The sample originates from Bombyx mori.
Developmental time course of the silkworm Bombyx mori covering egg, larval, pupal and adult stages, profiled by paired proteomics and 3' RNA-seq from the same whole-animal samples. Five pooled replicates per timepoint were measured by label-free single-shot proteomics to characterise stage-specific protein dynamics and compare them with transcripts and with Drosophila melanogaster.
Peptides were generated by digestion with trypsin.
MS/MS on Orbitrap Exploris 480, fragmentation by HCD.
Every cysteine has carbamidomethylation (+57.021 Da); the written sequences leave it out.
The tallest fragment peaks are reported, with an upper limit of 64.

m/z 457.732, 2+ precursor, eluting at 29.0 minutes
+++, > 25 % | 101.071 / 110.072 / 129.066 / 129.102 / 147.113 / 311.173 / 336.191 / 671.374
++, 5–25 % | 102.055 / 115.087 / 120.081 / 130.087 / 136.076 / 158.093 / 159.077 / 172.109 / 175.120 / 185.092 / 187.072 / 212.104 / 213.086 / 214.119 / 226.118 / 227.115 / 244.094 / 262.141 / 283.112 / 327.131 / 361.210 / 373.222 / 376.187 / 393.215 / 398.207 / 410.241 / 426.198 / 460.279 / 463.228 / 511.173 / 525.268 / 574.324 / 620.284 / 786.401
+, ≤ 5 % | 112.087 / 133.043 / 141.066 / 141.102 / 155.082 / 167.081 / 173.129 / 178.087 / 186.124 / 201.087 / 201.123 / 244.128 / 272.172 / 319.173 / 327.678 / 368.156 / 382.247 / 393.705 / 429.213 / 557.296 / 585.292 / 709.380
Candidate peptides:
1) GADPNVVDK: 99%
Molecular formula: C38H63N11O15
Calculated mass: 913.4505 Da
Share of listed intensity explained: 73%
Protein match: Myotrophin (101741544, A0A8R2AM00)
Position in protein: 56-64
Neutral mass: 913.449 Da
Stretches of unproven order: G1-A2
Labelled peaks: a2+ (101.071), b2+ (129.066), y6+ (671.374), y6++ (336.191), y1-H2O+ (129.102), int PNV (311.173), y1+ (147.113), y3+ (361.210), y2+ (262.141), int PN (212.104), b3+ (244.094), y7+ (786.401), y5+ (574.324), y1-NH3+ (130.087), int PNVVD (525.268), int DPNV (426.198), y4+ (460.279), int PNVV (410.241), int AD (187.072), int DP-CO (185.092), int DPN (327.131), int DP (213.086), int NV (214.119), int AD-CO (159.077), y6-NH3++ (327.678), y7++ (393.705), y2-H2O+ (244.128), int NV-CO (186.124), y5-NH3+ (557.296)